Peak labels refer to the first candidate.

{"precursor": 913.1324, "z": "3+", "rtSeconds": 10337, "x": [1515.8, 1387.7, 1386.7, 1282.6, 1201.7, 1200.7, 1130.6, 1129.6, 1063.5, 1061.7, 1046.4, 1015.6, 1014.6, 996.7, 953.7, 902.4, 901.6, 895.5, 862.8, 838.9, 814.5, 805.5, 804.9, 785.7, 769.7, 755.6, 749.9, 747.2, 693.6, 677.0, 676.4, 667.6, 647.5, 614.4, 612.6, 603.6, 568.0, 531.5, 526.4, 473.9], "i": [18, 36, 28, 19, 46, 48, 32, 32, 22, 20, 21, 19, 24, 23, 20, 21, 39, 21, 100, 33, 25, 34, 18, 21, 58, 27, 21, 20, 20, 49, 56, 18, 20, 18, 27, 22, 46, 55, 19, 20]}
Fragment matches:
526.4,b8++
612.6,b10++
614.4,b4
667.6,b11-H2O++
676.4,b11++
769.7,b12++
804.9,b13++
814.5,y6
862.8,b14++
901.6,y7
902.4,y7 isotope
953.7,b16-H2O++
1014.6,y8
1015.6,y8 isotope
1061.7,b18-H2O++
1129.6,y9
1200.7,y10
1201.7,y10 isotope
1282.6,b21++
1386.7,y11
Best hit: (+229.16)-AVTLHDQGTAQWADLSSQ(+0.98)FYLR, probability 80%; alternatively something else, probability 20%
Measured neutral mass: 2736.375 Da

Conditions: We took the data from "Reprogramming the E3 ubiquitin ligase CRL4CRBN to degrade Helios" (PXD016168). This sample is of Homo sapiens origin. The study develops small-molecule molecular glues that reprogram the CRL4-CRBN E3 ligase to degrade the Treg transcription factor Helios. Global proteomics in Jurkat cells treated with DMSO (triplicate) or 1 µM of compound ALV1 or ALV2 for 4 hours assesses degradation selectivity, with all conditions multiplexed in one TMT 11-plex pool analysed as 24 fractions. The enzyme used for digestion was trypsin. Acquisition: CID on Orbitrap Fusion Lumos. The fragment scans are low resolution (about ±0.5 m/z).